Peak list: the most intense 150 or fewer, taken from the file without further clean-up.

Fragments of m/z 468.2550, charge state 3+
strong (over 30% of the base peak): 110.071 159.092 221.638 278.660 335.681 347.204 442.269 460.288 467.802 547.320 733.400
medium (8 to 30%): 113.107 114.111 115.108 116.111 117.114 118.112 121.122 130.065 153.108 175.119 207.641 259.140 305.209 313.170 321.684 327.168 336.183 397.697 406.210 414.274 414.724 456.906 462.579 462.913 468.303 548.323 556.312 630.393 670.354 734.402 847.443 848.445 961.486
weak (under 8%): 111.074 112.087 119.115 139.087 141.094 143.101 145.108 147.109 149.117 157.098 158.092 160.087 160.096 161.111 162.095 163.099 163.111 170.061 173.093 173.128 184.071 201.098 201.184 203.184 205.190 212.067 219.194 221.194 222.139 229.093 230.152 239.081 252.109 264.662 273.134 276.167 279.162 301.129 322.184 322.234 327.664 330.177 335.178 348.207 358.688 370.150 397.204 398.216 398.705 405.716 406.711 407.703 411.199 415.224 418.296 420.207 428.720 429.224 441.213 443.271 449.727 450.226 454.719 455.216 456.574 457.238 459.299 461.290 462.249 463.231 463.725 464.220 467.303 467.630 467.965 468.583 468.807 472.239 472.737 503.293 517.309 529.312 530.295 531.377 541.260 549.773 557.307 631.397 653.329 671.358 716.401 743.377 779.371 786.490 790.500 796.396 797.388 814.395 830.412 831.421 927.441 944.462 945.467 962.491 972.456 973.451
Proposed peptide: [+304.2054]-HNNWSIATR, 0.99
Mods: an iTRAQ 8-plex tag on the N-terminus | Elemental formula: C54[13C]7H95N20[15N]O17 | Explained intensity: 67% | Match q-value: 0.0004 | Organism: Phaeodactylum tricornutum | Order not shown by the fragments: none
Interpreted peaks:
547.32  y5
110.07  imm(H)
278.66  b2 2+
335.68  b3 2+
221.64  b1 2+
733.40  y6
460.29  y4
159.09  imm(W)
347.20  y3
442.27  b1
548.32  y5 isotope
462.58  p-NH3 3+
121.12  reporter
175.12  y1
847.44  y7
118.11  reporter
670.35  b3
117.11  reporter
113.11  reporter
961.49  y8
115.11  reporter
114.11  reporter
116.11  reporter
462.91  p-NH3 3+ isotope
734.40  y6 isotope
336.18  b3 2+ isotope
414.27  a1
848.45  y7 isotope
259.14  y2-NH3
556.31  b2
327.17  b3-NH3 2+
962.49  y8 isotope
330.18  y3-NH3
279.16  b2 2+ isotope
463.73  b5-NH3 2+
461.29  y4 isotope
276.17  y2
944.46  y8-NH3
119.12  reporter
158.09  y1-NH3
653.33  b3-NH3
229.09  internal NN
428.72  b4 2+
443.27  b1 isotope
472.24  b5 2+
222.14  b1 2+ isotope
273.13  internal NW-CO
463.23  b5-H2O 2+
348.21  y3 isotope
830.41  y7-NH3
472.74  b5 2+ isotope
529.31  y5-H2O
420.21  b4-NH3 2+
358.69  y6-NH3 2+
173.09  internal AT
945.47  y8-NH3 isotope
429.22  b4 2+ isotope
671.36  b3 isotope
201.10  internal NN-CO
462.25  p-H2O 3+
831.42  y7-NH3 isotope
301.13  internal NW
160.10  imm(W) isotope
530.30  y5-NH3
111.07  imm(H) isotope
112.09  imm(R-NH3)

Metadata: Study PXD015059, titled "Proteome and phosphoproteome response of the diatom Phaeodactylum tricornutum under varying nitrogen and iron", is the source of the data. In terms of species, the sample is from Phaeodactylum tricornutum. The sample: material: cells. The proteins had been digested by trypsin. Spectra were acquired on LTQ Orbitrap Velos.